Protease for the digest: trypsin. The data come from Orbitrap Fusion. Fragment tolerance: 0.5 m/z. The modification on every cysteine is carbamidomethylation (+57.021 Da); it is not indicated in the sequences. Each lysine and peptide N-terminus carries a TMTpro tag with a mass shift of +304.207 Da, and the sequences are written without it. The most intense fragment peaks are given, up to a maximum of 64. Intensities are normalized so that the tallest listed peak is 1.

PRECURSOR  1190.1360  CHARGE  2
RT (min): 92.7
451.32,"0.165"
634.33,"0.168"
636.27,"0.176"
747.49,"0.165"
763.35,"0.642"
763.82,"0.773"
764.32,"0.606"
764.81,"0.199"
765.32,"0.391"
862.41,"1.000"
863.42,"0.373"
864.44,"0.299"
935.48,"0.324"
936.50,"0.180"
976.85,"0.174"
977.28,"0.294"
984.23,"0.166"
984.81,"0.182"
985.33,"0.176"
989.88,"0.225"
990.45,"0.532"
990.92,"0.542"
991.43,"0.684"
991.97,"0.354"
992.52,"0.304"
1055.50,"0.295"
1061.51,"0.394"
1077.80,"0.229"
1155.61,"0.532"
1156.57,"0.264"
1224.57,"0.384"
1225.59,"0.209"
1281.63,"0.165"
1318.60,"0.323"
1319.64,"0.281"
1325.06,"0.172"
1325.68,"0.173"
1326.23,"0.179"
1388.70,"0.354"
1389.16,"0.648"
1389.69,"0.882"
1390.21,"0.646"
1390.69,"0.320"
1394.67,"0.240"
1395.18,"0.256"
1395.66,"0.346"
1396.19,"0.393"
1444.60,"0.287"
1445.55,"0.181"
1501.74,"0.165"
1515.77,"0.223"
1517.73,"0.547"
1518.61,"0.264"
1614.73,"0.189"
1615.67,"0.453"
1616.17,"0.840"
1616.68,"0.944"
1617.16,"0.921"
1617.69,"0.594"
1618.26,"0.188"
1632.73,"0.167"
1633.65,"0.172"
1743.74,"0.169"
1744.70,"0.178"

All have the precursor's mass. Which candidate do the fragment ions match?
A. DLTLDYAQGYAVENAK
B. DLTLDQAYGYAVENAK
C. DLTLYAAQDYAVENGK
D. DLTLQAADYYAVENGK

B, peptide DLTLDQAYGYAVENAK. The b and y ion matches total 17 for A, 21 for B, 4 for C and 4 for D.

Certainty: almost certain
Marked peaks: 451.32 (y1), 634.33 (b3), 636.27 (y3), 747.49 (b4), 862.41 (b5), 863.42 (b5 isotope), 864.44 (y5), 935.48 (y6), 936.50 (y6 isotope), 990.45 (b6), 1061.51 (b7), 1155.61 (y8), 1156.57 (y8 isotope), 1224.57 (b8), 1225.59 (b8 isotope), 1281.63 (b9), 1318.60 (y9), 1319.64 (y9 isotope), 1389.69 (y10), 1444.60 (b10), 1445.55 (b10 isotope), 1515.77 (b11), 1517.73 (y11), 1518.61 (y11 isotope), 1614.73 (b12), 1632.73 (y12), 1633.65 (y12 isotope), 1743.74 (b13), 1744.70 (b13 isotope)